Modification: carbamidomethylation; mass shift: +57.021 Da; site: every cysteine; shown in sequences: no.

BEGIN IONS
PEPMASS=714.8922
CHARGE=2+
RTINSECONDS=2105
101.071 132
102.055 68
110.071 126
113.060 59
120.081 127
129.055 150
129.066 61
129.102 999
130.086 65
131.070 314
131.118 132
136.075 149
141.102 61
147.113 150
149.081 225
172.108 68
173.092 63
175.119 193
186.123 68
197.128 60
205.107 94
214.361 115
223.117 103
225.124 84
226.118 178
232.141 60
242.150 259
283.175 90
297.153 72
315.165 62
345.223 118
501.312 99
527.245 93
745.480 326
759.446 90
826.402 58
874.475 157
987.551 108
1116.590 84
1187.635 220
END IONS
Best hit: LQAEIDTLKNQR
Reliability: near certain
Modified residues: none
Precursor mass error: -2.4 ppm
Share of listed intensity explained: 24%
Organism: Mus musculus
Observed mass: 1427.770 Da
Peak identities: 242.150 [b2], 1187.635 [y10], 175.119 [y1], 874.475 [y7], 101.071 [Q immonium], 987.551 [y8], 759.446 [y6], 225.124 [b2-17], 1116.590 [y9], 102.055 [E immonium]

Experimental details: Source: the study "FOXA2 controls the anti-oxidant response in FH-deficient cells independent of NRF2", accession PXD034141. The sample originates from Mus musculus. Sample conditions: strain: Fh1-/- clone 1 cell line; material: cells; genotype: Fh1 knockout; time: 48 hours culture; extract: RIME immunoprecipitation, on-bead tryptic digest. Proteins were digested with trypsin. Instrument used: Q Exactive HF. Fragmentation used: HCD.